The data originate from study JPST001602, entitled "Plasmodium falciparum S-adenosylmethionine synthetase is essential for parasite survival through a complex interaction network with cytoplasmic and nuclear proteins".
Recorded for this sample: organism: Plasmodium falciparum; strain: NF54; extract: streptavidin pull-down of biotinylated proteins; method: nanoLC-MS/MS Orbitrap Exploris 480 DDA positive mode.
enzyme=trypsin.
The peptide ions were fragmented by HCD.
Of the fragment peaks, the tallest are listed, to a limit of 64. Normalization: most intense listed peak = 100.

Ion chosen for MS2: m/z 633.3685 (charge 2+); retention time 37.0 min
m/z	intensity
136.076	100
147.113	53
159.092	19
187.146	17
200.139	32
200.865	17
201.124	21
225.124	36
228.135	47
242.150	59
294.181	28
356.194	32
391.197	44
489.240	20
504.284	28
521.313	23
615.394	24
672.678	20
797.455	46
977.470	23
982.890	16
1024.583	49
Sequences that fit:
1) IQNIYINIFK [very strong, 99%]
Monoisotopic mass: 1264.7180 Da
Mass error: +3.5 ppm
Share of listed intensity explained: 76%
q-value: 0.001
Measured neutral mass: 1264.722 Da
Order taken from the database: I1-Q2, Y5-I6, N7-I8
Explained peaks:
147.113	y1+
294.181	y2+
521.313	y4+
797.455	y6+
1024.583	y8+
242.150	b2+
356.194	b3+
504.284	y4-NH3+
225.124	b2-NH3+
200.139	int NI-CO
228.135	int NI
391.197	int NIY
136.076	imm(Y)